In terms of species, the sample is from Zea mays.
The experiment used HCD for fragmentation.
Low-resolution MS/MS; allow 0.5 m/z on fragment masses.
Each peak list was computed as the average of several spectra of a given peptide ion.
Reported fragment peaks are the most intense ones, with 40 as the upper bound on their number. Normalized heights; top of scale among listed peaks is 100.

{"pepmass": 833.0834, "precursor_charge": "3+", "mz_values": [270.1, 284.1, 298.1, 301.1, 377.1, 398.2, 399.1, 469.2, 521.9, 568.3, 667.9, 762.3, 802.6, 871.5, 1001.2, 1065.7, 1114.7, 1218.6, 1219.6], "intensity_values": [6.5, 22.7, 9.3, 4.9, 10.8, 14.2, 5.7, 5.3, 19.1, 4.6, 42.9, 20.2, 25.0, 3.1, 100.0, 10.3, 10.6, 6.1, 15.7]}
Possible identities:
1. VLGPEPWN(deam)VAYVEPSIRPDDSR (0.90)
Molecular formula: C112H169N29O36
Calculated mass: 2496.2285 Da
Residues whose order the peaks leave open: V1-G3, P6-N8, V9-E13, P14-D19, D20-R22
Annotation: b3 at 270.1 | y3 at 377.1 | y9++ at 521.9 | y17+++ at 667.9 | y14++ at 802.6 | y17++ at 1001.2 | y18++ at 1065.7 | y19++ at 1114.7